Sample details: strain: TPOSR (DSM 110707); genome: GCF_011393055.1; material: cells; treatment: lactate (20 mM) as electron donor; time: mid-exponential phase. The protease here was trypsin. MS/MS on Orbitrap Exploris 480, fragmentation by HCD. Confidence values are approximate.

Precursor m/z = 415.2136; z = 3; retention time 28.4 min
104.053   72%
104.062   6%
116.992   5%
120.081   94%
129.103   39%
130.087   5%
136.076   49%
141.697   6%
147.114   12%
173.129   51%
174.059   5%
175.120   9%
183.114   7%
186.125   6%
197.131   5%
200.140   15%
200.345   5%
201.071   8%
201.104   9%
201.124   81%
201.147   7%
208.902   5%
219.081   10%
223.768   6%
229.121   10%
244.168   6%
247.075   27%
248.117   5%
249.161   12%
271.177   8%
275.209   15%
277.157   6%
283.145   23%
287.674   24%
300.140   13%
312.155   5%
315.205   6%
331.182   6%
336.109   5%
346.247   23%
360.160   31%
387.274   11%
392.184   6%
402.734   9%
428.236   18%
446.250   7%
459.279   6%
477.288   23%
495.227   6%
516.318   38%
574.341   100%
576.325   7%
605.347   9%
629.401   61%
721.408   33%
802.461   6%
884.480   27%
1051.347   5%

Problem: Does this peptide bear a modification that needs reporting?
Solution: The answer is no.

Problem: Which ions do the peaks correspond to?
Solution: 574.34 = y5 | 120.08 = immonium F | 201.12 = internal-DI-CO | 104.05 = immonium M | 136.08 = immonium Y | 129.10 = y1-H2O | 721.41 = y6 | 360.16 = b3 | 884.48 = y7 | 247.08 = b2 | 287.67 = y5²⁺ | 477.29 = y4 | 346.25 = y3 | 428.24 = internal-PMAK | 200.14 = internal-AK | 275.21 = y2 | 300.14 = internal-PMA | 147.11 = y1 | 249.16 = internal-IY-CO | 229.12 = internal-DI | 219.08 = a2 | 277.16 = internal-IY | 331.18 = internal-MAK | 459.28 = y4-H2O | 392.18 = internal-DIY | 130.09 = y1-NH3

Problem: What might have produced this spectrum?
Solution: MDIYFPMAKK
P(correct): 0.99

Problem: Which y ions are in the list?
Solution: y1, y2, y3, y4, y5, y6 and y7.

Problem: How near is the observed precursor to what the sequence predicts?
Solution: The calculated value is m/z 415.2120, and the resulting error is +3.9 ppm.

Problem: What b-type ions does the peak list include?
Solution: b2 and b3.